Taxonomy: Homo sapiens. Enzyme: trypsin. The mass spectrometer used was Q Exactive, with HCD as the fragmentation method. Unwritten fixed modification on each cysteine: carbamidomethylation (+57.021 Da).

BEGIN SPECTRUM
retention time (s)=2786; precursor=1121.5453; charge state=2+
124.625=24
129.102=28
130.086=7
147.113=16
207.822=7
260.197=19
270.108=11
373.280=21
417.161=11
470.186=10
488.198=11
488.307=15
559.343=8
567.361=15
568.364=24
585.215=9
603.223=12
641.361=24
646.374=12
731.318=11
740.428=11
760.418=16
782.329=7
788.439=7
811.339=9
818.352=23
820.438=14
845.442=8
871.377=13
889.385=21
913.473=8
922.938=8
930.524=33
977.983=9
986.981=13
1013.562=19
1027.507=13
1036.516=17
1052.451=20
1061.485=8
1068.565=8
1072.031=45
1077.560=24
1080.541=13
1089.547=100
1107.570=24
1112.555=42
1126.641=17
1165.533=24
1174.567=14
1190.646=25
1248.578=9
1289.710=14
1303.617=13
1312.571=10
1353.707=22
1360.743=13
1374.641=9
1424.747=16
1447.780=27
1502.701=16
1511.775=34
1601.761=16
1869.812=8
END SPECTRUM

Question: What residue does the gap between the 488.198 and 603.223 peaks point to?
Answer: The separation is 115.025, consistent with aspartate (D) at residue mass 115.027.

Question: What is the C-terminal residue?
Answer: K = lysine.

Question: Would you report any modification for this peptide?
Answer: Reportable modification: yes; oxidation on M12.

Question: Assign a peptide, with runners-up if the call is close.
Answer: GTEEADKSAYLM[Oxidation]GLNSADLLK 99%

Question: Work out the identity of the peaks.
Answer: y1 (147.113); y2 (260.197); y3 (373.280); y4 (488.307); y5 (559.343); y6 (646.374); y7 (760.418); y9 (930.524); y10 (1077.560); y11 (1190.646); y12 (1353.707); y13 (1424.747); y14 (1511.775); y15++ (820.438); y17++ (913.473); y18++ (977.983); b4 (417.161); b5 (488.198); b6 (603.223); b7 (731.318); b8 (818.352); b9 (889.385); b10 (1052.451); b11 (1165.533); b12 (1312.571); b18 (1869.812); y1-H2O (129.102); y1-NH3 (130.086); y10-CH4SO (1013.562); y11-CH4SO (1126.641); y12-CH4SO (1289.710); y13-CH4SO (1360.743); y14-CH4SO (1447.780); y15-CH4SO++ (788.439); b3-H2O (270.108); b5-H2O (470.186); b6-H2O (585.215); b9-H2O (871.377); b12-CH4SO (1248.578); prec-CH4SO++ (1089.547)

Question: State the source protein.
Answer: Myosin-7 (MYH7, P12883), residues 377 to 397.

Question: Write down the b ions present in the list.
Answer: b4, b5, b6, b7, b8, b9, b10, b11, b12 and b18.

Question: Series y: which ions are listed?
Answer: y1, y2, y3, y4, y5, y6, y7, y9, y10, y11, y12, y13, y14, y15, y17 and y18.

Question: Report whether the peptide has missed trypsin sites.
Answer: 1: after K7.